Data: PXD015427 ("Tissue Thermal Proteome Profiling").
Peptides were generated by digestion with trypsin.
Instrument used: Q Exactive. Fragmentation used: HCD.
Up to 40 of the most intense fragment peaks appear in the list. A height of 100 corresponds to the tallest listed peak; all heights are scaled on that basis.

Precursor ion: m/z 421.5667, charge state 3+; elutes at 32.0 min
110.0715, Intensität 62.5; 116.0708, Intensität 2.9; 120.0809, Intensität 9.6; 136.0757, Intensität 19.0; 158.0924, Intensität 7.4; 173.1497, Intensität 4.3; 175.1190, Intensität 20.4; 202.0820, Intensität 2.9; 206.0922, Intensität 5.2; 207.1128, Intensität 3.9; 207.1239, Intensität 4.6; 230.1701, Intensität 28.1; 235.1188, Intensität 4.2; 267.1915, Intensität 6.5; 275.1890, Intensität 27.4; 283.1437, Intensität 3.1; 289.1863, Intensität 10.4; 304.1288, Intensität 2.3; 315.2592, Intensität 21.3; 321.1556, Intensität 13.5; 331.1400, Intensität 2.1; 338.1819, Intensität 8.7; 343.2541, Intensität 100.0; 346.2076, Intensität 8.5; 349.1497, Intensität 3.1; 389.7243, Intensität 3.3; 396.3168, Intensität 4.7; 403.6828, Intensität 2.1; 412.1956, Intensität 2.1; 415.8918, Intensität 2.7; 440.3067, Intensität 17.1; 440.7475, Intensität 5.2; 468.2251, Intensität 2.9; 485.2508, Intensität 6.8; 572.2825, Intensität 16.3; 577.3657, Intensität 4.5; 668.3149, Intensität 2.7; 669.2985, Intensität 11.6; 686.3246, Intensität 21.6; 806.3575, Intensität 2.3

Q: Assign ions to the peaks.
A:
ion	m/z
imm(H)	110.0715
imm(F)	120.0809
imm(Y)	136.0757
y1-17	158.0924
y1	175.1190
internal NS	202.0820
internal PH-28	207.1239
cleaved tag	230.1701
internal PH	235.1188
b3^2+	289.1863
a1	315.2592
y2-17	321.1556
internal NSF-18	331.1400
y2	338.1819
b1	343.2541
b4^2+	346.2076
internal NSF	349.1497
b5^2+	389.7243
y6-17^2+	403.6828
y6^2+	412.1956
parent-17^3+	415.8918
b2	440.3067
y3-17	468.2251
y3	485.2508
y4	572.2825
b3	577.3657
y5-18	668.3149
y5-17	669.2985
y5	686.3246
y6-17	806.3575

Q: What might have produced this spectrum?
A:
1) (+229.16)-IPHNSFYR	very strong

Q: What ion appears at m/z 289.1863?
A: It is b3^2+ at m/z 289.1863: the first 3 residues (IPH), charge 2+.

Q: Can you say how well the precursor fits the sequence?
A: Taking 421.5663 as the calculated m/z, the error equals +1.0 ppm.